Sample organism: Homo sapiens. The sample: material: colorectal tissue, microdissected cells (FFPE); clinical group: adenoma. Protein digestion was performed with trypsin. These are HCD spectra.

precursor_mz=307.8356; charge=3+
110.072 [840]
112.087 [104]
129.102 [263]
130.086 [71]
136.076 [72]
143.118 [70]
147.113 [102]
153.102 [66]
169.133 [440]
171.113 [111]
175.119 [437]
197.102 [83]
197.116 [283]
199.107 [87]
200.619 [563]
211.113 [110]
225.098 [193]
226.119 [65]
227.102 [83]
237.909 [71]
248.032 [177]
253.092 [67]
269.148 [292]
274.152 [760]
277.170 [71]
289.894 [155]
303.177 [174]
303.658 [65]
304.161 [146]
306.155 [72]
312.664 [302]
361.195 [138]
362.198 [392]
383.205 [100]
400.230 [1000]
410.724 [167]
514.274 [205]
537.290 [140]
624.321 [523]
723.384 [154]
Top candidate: TPVSHPQR, 99%
Modified residues: none
Elemental formula: C39H64N14O12
Theoretical neutral mass: 920.4828 Da
Error: +2.3 ppm
Protein's organism: Homo sapiens
Precursor neutral mass: 920.485 Da
Peak assignments:
m/z 110.072: Imm-H
m/z 112.087: Imm-R-NH3
m/z 171.113: a2
m/z 175.119: y1
m/z 197.102: int(SH-CO)
m/z 199.107: b2
m/z 200.619: y3++
m/z 225.098: int(SH)
m/z 226.119: int(PQ)
m/z 269.148: y4++
m/z 274.152: y7+++
m/z 303.177: y2
m/z 303.658: y5-H2O++
m/z 312.664: y5++
m/z 362.198: y6++
m/z 383.205: y3-NH3
m/z 400.230: y3
m/z 410.724: y7++
m/z 537.290: y4
m/z 624.321: y5
m/z 723.384: y6